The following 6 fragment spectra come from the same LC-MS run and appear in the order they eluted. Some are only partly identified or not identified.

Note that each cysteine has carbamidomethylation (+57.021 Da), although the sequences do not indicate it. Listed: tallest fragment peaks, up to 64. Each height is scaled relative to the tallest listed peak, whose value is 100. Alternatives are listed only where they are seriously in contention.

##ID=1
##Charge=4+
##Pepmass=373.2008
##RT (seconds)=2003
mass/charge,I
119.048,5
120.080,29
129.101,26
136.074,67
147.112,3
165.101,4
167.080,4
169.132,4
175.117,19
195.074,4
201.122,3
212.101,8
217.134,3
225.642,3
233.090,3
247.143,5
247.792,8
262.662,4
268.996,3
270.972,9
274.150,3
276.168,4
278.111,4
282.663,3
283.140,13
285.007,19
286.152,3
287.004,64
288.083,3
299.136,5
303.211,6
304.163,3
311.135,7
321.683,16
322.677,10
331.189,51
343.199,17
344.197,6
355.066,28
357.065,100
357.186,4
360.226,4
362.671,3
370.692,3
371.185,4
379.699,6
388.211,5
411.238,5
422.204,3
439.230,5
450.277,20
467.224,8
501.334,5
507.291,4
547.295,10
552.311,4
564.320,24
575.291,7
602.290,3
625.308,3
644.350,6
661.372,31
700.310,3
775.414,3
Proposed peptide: LKFYYNPNFKR - 99%
Modified residues: none; Molecular formula: C73H104N18O16; Protein: Heat shock transcription factor, Y-linked (HSFY1, Q96LI6); Observed mass: 1488.774 Da
Peaks accounted for: Imm-F at 120.080, Imm-Y at 136.074, y1 at 175.117, internal NP at 212.101, y3 2+ at 225.642, y4-NH3 2+ at 274.150, internal KF at 276.168, internal YN at 278.111, y4 2+ at 282.663, internal FY-CO at 283.140, y2 at 303.211, internal FY at 311.135, y5-NH3 2+ at 322.677, y5 2+ at 331.189, y6-NH3 2+ at 379.699, y6 2+ at 388.211, b10 3+ at 439.230, y3 at 450.277, y4-NH3 at 547.295, b4 at 552.311, y4 at 564.320, internal KFYY at 602.290, y5-NH3 at 644.350, y5 at 661.372, y6 at 775.414

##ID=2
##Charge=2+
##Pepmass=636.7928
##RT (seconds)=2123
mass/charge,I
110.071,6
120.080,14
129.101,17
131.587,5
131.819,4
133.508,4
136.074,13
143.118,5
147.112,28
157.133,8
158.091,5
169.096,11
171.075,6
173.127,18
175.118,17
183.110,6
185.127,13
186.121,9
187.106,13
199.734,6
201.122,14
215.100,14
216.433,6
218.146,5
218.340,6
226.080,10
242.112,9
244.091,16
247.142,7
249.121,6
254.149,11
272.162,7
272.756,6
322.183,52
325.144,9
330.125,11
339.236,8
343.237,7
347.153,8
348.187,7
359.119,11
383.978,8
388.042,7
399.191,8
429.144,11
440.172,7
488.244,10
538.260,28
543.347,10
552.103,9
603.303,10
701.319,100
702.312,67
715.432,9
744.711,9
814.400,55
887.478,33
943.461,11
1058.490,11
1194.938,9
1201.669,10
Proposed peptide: VDDQIYSEFR picked at isotope +1 - 90%
Modified residues: none; Molecular formula: C56H82N14O20; Protein: Protein PBDC1 (PBDC1, Q9BVG4); Observed mass: 1271.571 Da (M+1 peak)
Peaks accounted for: Imm-F at 120.080, Imm-Y at 136.074, y1-NH3 at 158.091, y1 at 175.118, a2 at 187.106, b2 at 215.100, y2 at 322.183, b3 at 330.125, internal DDQ at 359.119, y6-NH3 2+ at 399.191, b4-H2O at 440.172, y4 at 538.260, y5 at 701.319, y6 at 814.400

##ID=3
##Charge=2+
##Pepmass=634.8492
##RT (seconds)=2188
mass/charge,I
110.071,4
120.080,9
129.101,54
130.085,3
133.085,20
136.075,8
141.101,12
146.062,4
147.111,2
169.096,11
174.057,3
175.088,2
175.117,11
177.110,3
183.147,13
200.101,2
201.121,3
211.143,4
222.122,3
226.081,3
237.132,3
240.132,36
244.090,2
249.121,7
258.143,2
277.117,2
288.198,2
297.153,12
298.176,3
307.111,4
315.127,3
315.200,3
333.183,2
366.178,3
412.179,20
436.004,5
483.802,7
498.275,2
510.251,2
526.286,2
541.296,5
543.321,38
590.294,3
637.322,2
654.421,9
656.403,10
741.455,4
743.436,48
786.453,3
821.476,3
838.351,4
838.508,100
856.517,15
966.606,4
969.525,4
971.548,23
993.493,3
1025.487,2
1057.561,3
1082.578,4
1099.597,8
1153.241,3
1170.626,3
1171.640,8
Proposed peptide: PAQDISLPLSAR picked at isotope +1 - 90%
Modified residues: none; Molecular formula: C55H94N16O18; Protein: Angiomotin (AMOT, Q4VCS5); Observed mass: 1267.684 Da (M+1 peak)
Peaks accounted for: a2 at 141.101, b2 at 169.096, y1 at 175.117, internal LP-CO at 183.147, internal AQ at 200.101, internal IS at 201.121, internal LP at 211.143, internal QD at 244.090, b3 at 297.153, internal SLP at 298.176, internal AQD at 315.127, y3 at 333.183, b4 at 412.179, y10-H2O 2+ at 541.296, y5 at 543.321, y6 at 656.403, y7 at 743.436, y8-H2O at 838.508, y8 at 856.517, y9 at 971.548, y10-NH3 at 1082.578, y10 at 1099.597, y11 at 1170.626

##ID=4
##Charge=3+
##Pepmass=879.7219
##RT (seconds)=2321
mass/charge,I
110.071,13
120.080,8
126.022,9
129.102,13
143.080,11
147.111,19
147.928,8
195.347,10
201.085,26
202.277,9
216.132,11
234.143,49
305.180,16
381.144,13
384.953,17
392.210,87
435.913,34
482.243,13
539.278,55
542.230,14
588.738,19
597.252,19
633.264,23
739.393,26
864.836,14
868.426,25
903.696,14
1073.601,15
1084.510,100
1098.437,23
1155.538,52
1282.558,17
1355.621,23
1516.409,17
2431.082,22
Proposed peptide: AGANMENHN(deam)SALAAEASEESLFSASK - 30% / AGANMEN(deam)HNSALAAEASEESLFSASK - 30% / AGAN(deam)MENHNSALAAEASEESLFSASK - 30%
Too few site-determining ions to place the modification firmly.
Protein: Heat shock transcription factor, Y-linked (HSFY1, Q96LI6); Observed mass: 2636.144 Da
Peaks accounted for, assuming the first: Imm-H at 110.071, Imm-F at 120.080, y1-H2O at 129.102, internal AA at 143.080, y1 at 147.111, internal AE at 201.085, y2-H2O at 216.132, y2 at 234.143, y3 at 305.180, y4 at 392.210, y5 at 539.278, b12-H2O 2+ at 597.252, b13-NH3 2+ at 633.264, y7 at 739.393, y8 at 868.426, y10 at 1084.510, b11 at 1098.437, y11 at 1155.538, b13 at 1282.558, y13 at 1355.621

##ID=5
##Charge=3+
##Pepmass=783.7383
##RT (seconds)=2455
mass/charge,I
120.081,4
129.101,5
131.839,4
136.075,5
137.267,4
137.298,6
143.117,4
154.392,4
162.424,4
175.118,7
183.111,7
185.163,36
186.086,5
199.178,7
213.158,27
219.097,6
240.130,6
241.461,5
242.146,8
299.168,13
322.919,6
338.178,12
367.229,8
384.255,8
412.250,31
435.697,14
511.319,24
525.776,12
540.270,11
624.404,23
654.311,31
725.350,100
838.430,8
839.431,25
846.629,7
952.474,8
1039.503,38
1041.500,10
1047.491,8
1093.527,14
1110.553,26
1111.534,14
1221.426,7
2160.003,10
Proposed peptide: VLAGAVIGDGQSAVASNIANTTYR picked at isotope +1 - 80% / VLAGAVIGDGQ(deam)SAVASNIANTTYR - 10%
The extra dalton could be deamidation or an isotope peak.
Protein: Activating molecule in BECN1-regulated autophagy protein 1 (AMBRA1, Q9C0C7); Observed mass: 2348.193 Da (M+1 peak)
Peaks accounted for, assuming the first: Imm-Y at 136.075, y1 at 175.118, a2 at 185.163, internal GQ at 186.086, b2 at 213.158, internal LAG at 242.146, internal NIA at 299.168, y2 at 338.178, a5 at 384.255, b5 at 412.250, b6 at 511.319, y4 at 540.270, b7 at 624.404, y5 at 654.311, y6 at 725.350, y7 at 838.430, y7 M+1 at 839.431, y8 at 952.474, y9 at 1039.503, y10-NH3 at 1093.527, y10 at 1110.553

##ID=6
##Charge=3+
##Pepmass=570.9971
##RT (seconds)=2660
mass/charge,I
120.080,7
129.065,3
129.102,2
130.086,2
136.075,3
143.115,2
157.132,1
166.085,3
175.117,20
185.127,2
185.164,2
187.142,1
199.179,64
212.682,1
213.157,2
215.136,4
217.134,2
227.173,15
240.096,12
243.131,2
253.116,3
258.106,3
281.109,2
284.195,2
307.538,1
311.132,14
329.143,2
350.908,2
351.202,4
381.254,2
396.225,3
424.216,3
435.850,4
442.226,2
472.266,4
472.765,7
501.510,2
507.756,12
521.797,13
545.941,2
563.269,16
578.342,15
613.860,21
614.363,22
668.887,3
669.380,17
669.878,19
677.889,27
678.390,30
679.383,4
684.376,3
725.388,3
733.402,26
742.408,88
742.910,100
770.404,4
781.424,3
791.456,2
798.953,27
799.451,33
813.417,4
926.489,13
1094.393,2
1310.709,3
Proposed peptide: LLEQALVIEEQLRR picked at isotope +1 - 90%
Modified residues: none; Molecular formula: C75H132N22O23; Observed mass: 1709.969 Da (M+1 peak)
Peaks accounted for: internal AL-CO at 157.132, y1 at 175.117, internal AL at 185.127, internal LV-CO at 185.164, a2 at 199.179, internal LV at 213.157, internal LE-CO at 215.136, b2 at 227.173, internal EQ-H2O at 240.096, internal LE at 243.131, internal EQ at 258.106, internal ALV at 284.195, internal EQA-H2O at 311.132, internal EQA at 329.143, y5 2+ at 351.202, internal LEQA at 442.226, y7 2+ at 472.266, y7 2+ M+1 at 472.765, y8 2+ at 521.797, y9 2+ at 578.342, y10 2+ at 613.860, y10 2+ M+1 at 614.363, y11-H2O 2+ at 668.887, y11-NH3 2+ at 669.380, y11-NH3 2+ M+1 at 669.878, y11 2+ at 677.889, y11 2+ M+1 at 678.390, y5-NH3 at 684.376, y12-H2O 2+ at 733.402, y12 2+ at 742.408, y12 2+ M+1 at 742.910, y13 2+ at 798.953, y13 2+ M+1 at 799.451, y6-NH3 at 813.417, y7-NH3 at 926.489

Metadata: Organism(s): Homo sapiens. The enzyme used for digestion was trypsin. The method of fragmentation was HCD.